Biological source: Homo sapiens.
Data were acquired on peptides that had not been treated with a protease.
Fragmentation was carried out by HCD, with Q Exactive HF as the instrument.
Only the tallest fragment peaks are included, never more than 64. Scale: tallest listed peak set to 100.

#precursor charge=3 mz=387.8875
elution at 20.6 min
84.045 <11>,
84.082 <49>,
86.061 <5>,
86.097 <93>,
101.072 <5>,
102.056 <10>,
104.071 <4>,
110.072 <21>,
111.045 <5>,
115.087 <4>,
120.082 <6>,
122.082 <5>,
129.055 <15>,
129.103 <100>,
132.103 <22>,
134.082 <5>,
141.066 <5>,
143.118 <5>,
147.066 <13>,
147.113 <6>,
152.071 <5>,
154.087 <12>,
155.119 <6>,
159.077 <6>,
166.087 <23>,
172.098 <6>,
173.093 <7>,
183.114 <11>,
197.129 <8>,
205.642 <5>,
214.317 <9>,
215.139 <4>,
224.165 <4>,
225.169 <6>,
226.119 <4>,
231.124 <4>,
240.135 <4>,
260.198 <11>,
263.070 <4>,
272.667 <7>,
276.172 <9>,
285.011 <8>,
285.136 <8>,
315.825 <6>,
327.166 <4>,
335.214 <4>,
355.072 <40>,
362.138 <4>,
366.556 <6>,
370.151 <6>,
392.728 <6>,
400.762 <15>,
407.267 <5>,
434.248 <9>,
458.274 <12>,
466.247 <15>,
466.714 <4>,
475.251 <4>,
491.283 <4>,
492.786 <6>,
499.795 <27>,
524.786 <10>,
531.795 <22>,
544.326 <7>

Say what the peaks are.
132.103 is y1 +L, 260.198 is y2 +K, 407.267 is y3 +F, 544.326 is y4 +H, 272.667 is y4++, 400.762 is y6++ +KK, 458.274 is y7++ +D, 531.795 is y8++ +M[Oxidation], 362.138 is b3 +VM[Oxidation]D, 499.795 is y8-CH4SO++, 183.114 is b2-CH4SO, 366.556 is precursor-CH4SO+++, 84.082 is imm. K-NH3, 86.097 is imm. L/I, 110.072 is imm. H, 120.082 is imm. F

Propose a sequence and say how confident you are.
VM[Oxidation]DKKHFKL (high)

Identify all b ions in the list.
b3.